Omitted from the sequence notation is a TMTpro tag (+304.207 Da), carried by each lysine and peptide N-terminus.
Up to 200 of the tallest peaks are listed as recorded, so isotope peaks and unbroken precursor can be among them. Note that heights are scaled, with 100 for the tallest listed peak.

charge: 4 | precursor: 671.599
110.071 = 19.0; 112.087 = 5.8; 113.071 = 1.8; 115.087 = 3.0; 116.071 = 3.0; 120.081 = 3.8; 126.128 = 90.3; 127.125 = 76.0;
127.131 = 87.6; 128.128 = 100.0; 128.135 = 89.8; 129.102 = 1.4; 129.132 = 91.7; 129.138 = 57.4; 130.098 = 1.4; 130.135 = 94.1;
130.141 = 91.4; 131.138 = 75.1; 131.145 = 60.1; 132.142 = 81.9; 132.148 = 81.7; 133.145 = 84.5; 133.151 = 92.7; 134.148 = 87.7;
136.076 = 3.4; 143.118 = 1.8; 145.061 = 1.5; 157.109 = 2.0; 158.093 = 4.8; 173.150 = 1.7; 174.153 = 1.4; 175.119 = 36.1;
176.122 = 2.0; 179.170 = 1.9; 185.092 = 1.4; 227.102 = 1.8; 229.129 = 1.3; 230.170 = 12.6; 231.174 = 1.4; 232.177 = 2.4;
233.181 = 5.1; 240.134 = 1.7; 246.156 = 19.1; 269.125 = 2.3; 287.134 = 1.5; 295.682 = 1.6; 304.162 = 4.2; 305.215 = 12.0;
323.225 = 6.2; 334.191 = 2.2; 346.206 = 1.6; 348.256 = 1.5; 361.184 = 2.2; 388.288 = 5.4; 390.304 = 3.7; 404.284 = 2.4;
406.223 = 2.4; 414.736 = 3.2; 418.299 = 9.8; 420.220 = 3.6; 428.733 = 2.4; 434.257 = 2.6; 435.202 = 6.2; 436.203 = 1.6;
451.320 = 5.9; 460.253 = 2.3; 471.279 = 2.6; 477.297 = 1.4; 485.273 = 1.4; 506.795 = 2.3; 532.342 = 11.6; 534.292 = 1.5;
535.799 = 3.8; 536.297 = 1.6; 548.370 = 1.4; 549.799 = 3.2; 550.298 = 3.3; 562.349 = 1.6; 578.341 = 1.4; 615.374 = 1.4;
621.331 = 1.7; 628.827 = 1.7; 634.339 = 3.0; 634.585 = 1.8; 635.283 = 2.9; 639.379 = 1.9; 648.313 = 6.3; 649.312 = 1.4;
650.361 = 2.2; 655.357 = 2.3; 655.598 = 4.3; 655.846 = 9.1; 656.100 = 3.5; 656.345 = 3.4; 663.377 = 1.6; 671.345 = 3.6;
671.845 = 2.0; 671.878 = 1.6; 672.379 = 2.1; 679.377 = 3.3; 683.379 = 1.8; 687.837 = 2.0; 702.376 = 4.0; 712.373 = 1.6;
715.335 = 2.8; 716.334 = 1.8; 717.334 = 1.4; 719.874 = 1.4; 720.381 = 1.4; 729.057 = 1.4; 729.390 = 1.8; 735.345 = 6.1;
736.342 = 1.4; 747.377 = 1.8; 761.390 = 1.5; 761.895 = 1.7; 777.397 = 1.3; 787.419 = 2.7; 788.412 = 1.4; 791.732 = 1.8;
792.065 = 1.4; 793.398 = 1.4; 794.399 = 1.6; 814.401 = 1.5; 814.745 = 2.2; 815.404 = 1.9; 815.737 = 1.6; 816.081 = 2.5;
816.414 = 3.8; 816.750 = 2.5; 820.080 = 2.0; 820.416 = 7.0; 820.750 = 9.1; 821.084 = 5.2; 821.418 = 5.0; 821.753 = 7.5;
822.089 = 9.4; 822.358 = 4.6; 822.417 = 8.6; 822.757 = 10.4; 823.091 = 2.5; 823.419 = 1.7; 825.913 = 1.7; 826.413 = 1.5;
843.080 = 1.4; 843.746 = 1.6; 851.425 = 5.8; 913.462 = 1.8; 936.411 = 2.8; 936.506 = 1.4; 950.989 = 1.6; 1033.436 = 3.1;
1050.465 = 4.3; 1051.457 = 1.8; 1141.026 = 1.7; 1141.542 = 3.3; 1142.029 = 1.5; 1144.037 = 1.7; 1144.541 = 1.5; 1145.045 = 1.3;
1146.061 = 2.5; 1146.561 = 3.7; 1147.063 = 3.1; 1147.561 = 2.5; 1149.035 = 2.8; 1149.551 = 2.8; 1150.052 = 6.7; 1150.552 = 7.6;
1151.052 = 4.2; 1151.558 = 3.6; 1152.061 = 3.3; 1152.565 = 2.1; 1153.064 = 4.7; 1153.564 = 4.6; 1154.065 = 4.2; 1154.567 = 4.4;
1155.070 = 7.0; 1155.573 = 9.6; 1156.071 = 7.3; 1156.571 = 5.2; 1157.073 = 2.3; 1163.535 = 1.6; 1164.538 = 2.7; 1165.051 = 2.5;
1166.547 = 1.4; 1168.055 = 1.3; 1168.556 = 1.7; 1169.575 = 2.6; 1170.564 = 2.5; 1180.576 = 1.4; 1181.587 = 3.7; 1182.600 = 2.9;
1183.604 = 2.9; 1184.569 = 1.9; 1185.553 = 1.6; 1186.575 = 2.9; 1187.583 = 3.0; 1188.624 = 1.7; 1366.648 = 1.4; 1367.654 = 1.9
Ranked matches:
1. EREHLEM[Oxidation]ELEKAEMER, probability 0.99
Mods: oxidation on M7
Chemical formula: C100[13C]14H189N27[15N]4O38S2
Matched intensity: 75%
Cleavages seen: 12 of 15
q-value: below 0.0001
Residues the ladder does not order: E3-H4, L9-E10, A12-E13
Annotation: reporter at 128.13; reporter at 130.14; reporter at 133.15; reporter at 129.13; reporter at 130.14; reporter at 126.13; reporter at 128.14; reporter at 134.15; reporter at 127.13; reporter at 133.15; reporter at 132.14; reporter at 132.15; reporter at 127.13; reporter at 131.14; reporter at 131.15; reporter at 129.14; y1 at 175.12; imm(H) at 110.07; tag ion at 305.22; prec-CH4SO^4 isotope at 655.85; y3 at 435.20; imm(R-NH3) at 112.09; y1-NH3 at 158.09; prec-CH4SO^4 at 655.60; y2 at 304.16; b3-NH3 at 702.38; b4-NH3^2 at 420.22; prec-CH4SO^4 2nd isotope at 656.10; b6^2 isotope at 550.30; b6^2 at 549.80; y5 at 635.28; b1 at 434.26; b4^2 at 428.73; y8^2 at 655.36; y1 isotope at 176.12; y1-H2O at 157.11; b8^2 at 687.84; y3 isotope at 436.20; b2^2 at 295.68; REHL internal at 536.30; y6^2 at 534.29; y2-NH3 at 287.13; b5^2 at 485.27; y9^2 isotope at 720.38; y10^2 at 793.40; y9^2 at 719.87

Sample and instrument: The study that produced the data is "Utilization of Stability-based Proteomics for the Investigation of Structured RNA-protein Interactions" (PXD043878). The sample was obtained from Homo sapiens. Recorded for this sample: strain: LNCaP; material: nuclear lysate. Proteins were proteolysed with trypsin. How were the spectra acquired? On Orbitrap Exploris 480, using HCD.